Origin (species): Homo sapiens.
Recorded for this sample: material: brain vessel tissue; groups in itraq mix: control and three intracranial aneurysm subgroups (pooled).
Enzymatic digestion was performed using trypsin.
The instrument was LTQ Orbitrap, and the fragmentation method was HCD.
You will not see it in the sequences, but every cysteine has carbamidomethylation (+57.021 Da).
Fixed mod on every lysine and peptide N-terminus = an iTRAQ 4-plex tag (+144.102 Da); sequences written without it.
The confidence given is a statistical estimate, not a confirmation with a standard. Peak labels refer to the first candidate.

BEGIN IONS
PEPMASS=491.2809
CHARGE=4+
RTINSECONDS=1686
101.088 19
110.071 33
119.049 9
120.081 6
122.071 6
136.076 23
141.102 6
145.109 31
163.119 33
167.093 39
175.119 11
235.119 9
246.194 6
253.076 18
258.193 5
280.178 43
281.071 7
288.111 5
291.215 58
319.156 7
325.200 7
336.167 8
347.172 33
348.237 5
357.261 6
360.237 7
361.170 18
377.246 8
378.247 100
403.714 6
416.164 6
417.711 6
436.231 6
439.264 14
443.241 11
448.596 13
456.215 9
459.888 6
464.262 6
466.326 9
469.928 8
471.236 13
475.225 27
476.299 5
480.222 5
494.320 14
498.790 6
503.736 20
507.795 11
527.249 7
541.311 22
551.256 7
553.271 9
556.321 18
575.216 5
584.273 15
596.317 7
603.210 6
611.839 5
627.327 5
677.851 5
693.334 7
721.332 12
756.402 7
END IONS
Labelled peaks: 291.215 y1, 439.264 y6 2+, 507.795 y7 2+, 556.321 y8 2+, 258.193 b1, 357.261 b2, 494.320 b3, 498.790 y7-H2O 2+, 611.839 y9-H2O 2+, 466.326 a3, 110.071 imm H, 145.109 intact tag
What it could be:
1) LVHVEEPHTETVRK - secure, 99%
Formula: C81[13C]6H144N24[15N]2O25
Monoisotopic mass: 1961.0938 Da
Error: +0.4 ppm
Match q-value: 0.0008
Organism: Homo sapiens